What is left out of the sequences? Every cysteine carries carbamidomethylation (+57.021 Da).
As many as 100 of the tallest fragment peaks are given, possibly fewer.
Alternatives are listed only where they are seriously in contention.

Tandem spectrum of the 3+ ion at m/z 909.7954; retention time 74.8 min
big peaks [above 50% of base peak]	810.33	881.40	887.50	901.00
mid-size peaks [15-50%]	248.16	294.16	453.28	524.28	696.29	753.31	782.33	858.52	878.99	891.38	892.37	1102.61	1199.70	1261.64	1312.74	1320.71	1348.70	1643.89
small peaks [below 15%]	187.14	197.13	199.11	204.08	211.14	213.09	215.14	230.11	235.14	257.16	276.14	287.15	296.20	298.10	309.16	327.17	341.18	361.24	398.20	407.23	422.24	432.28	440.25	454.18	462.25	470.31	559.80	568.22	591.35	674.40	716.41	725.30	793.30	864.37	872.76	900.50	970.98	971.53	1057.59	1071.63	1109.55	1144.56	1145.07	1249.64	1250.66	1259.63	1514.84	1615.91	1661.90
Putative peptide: LPTQAGEDESDGAEKQNVALLEALTK, probability 90%
PTMs: none
Formula: C115H191N31O45
Calculated mass: 2726.3610 Da
Mass error: +1.2 ppm
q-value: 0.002
Source protein: mitogen-activated protein kinase kinase (DPMN_110400, A0A9D4KBZ0)
Position in protein: 12-37
Order not shown by the fragments: L1-P2, T3-Q4, A5-K15, N17-V18, A19-L20, L21-E22, T25-K26
What each peak is: 858.52 y(8); 248.16 y(2); 1199.70 y(11); 1144.56 y(22)²⁺; 1071.63 y(10); 211.14 b(2); 432.28 y(4); 674.40 y(6); 440.25 b(4); 422.24 b(4)-H2O; 591.35 y(11)-H2O²⁺; 361.24 y(3)
Likely also present: RFTTPLPYAAMVPVVR, 2+, precursor 909.51. Ions: 470.31 y(4); 716.41 b(6); 1102.61 y(10); 1249.64 b(11); 1312.74 y(12); 1348.70 b(12); 1514.84 y(14); 1643.89 b(15); 1661.90 y(15)

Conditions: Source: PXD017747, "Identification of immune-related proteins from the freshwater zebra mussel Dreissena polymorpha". Taxon: Dreissena polymorpha. For digestion, trypsin was used. Data were collected on Q Exactive HF.